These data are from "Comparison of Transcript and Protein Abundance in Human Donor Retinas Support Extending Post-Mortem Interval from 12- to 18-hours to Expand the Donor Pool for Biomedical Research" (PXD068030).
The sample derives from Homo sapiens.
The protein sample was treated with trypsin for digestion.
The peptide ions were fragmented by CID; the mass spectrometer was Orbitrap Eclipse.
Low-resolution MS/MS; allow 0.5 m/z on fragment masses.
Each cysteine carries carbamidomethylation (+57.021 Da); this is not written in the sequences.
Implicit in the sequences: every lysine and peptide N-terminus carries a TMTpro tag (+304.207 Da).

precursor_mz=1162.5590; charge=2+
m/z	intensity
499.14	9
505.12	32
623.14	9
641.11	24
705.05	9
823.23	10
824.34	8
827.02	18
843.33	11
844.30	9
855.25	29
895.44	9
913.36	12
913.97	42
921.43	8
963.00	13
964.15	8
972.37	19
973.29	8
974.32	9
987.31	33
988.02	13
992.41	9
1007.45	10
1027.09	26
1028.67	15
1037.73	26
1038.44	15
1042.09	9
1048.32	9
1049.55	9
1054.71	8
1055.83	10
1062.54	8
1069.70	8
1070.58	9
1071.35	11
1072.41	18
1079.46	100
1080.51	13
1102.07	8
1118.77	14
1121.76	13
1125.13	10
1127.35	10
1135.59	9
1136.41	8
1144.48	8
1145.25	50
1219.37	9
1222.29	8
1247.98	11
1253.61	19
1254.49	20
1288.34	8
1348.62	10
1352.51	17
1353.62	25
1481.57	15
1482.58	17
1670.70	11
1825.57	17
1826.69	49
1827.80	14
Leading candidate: WGDAGAEYVVESTGVFTTM
Assignment confidence: uncertain
Runners-up: none found
Precursor neutral mass: 2323.103 Da
Labelled peaks:
* 499.14 = y(4)
* 843.33 = y(8)
* 972.37 = y(9)
* 1071.35 = y(10)
* 1253.61 = b(9)
* 1352.51 = b(10)
* 1481.57 = b(11)
* 1825.57 = b(15)
* 1482.58 = b(11) iso1